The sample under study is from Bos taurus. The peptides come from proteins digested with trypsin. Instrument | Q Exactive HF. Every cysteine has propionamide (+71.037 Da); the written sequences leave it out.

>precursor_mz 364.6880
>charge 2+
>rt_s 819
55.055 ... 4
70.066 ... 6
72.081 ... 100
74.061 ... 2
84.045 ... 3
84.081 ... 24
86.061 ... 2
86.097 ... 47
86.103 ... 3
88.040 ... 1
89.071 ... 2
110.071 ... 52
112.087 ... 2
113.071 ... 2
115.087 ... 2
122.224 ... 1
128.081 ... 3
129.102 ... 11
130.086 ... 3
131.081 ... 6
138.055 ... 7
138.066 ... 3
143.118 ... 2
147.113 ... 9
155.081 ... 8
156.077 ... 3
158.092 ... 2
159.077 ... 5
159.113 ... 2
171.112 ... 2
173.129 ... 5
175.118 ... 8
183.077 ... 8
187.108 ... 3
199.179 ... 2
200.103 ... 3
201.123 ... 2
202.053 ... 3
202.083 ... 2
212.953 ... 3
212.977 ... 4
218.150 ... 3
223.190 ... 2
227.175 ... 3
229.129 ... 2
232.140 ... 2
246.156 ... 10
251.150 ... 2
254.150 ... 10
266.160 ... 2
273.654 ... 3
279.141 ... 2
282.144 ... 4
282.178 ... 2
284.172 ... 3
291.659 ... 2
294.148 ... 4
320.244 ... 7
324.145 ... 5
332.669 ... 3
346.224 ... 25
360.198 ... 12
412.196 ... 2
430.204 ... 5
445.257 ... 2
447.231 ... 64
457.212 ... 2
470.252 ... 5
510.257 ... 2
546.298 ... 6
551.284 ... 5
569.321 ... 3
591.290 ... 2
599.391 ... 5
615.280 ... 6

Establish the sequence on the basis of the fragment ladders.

Charge 2+ and m/z 364.6880 put the neutral mass of the precursor at 727.361 Da.

y-ion series, C-terminus onward, starting at 19.018 (water plus a proton):
y1 175.118: +156.100 = R
y2 246.156: +71.038 = A
y3 360.198: +114.042 = N
y4 447.231: +87.033 = S
y5 546.298: +99.067 = V
Last y ion to whole peptide (MH+): 182.07 = unidentified residues

b ions, from the N-terminus, starting at a proton (1.007):
b(n) 183.077: +182.070 = unidentified residues
b(n) 282.144: +99.067 = V

Sequence with mass gaps: {182.070}VSNAR.

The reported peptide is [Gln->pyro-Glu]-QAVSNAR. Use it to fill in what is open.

[Gln->pyro-Glu]-QA weighs 182.069, for the gap of 182.070.
Total: 727.361 Da calculated, 727.361 Da from the precursor.

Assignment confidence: 98%
Peaks accounted for: y1 +R at 175.118; y2 +A at 246.156; y3 +N at 360.198; y4 +S at 447.231; y5 +V at 546.298; y5++ at 273.654; b2 +[Gln->pyro-Glu]-QA at 183.077; b3 +V at 282.144; y1-NH3 at 158.092; y2-NH3 at 229.129; y4-NH3 at 430.204; a1 at 84.045; a2 at 155.081; a3 at 254.150; internal AV-CO at 143.118; internal VS-CO at 159.113; internal AV at 171.112; internal VS at 187.108; internal SN at 202.083; V immonium at 72.081; R-NH3 immonium at 112.087